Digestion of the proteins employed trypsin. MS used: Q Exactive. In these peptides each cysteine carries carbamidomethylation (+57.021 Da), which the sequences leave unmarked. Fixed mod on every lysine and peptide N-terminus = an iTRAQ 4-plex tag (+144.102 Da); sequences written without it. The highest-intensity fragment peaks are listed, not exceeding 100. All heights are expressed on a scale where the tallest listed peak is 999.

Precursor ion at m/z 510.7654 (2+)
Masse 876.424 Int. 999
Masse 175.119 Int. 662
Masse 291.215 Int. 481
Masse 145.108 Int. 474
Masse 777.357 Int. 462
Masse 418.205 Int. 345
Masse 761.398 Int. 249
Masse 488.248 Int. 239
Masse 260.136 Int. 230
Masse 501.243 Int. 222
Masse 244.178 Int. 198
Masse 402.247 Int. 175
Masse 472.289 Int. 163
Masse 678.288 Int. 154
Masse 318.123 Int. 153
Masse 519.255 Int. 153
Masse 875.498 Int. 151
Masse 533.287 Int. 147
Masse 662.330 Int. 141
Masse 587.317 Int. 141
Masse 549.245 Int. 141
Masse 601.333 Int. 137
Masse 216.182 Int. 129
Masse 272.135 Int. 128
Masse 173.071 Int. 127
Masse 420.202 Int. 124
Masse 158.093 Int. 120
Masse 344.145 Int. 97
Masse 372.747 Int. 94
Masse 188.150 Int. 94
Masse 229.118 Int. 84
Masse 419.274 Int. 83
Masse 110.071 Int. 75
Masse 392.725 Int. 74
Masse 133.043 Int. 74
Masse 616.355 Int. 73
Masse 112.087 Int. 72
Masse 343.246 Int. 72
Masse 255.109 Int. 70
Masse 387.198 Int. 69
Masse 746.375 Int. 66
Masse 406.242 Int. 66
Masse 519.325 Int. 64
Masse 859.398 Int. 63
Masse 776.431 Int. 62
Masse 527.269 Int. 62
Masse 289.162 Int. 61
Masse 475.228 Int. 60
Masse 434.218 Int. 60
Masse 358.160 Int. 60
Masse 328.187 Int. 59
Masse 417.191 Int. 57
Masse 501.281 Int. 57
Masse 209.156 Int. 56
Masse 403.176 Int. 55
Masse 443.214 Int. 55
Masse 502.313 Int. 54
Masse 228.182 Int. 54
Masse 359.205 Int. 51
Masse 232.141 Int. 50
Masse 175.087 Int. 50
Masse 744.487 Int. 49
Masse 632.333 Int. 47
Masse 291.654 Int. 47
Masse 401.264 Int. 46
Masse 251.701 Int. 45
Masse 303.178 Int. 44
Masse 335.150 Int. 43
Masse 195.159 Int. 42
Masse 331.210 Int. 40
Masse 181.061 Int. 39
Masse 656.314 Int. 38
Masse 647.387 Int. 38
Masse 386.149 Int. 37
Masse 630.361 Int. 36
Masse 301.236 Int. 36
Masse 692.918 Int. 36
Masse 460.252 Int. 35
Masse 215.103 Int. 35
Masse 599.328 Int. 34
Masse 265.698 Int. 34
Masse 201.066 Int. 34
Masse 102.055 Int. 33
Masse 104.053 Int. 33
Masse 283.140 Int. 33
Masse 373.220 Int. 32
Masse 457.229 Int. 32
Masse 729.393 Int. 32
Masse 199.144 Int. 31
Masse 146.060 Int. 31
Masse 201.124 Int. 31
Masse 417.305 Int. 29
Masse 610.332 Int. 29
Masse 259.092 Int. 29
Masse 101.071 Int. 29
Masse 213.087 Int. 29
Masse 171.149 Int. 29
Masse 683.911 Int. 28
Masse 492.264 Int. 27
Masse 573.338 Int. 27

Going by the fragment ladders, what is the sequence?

For the precursor at m/z 510.7654 in charge state 2+, the neutral mass is 1019.516 Da.

The y ladder begins at 19.018 (water plus a proton) and is read from the C-terminus:
y1 175.119: +156.101 = R
y2 289.162: +114.043 = N
y3 420.202: +131.040 = M
y4 549.245: +129.043 = E
y5 678.288: +129.043 = E
y6 777.357: +99.069 = V
MH+ exceeds the last y ion by 243.17, corresponding to V with the terminal +144.10

The b-ion series, read from the N-terminus, with a start of 1.007 (one proton):
b1 244.178: +243.171 = V with the terminal +144.10
b2 343.246: +99.068 = V
b3 472.289: +129.043 = E
b4 601.333: +129.044 = E
Remaining mass between the last b ion and MH+ - H2O: 401.18 = residues not identified by this step

Peptide matched to the spectrum: VVEEMNR, computed mass 1019.519 Da.

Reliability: near certain, 99%
Fragment matches:
- y1, 175.119
- y2, 289.162
- y3, 420.202
- y4, 549.245
- y5, 678.288
- y6, 777.357
- b1, 244.178
- b2, 343.246
- b3, 472.289
- b4, 601.333
- y1-NH3, 158.093
- y2-NH3, 272.135
- y3-NH3, 403.176
- a1, 216.182
- a4, 573.338
- VEE internal, 358.160
- immonium E, 102.055
- immonium M, 104.053
- immonium R-NH3, 112.087
- intact tag, 145.108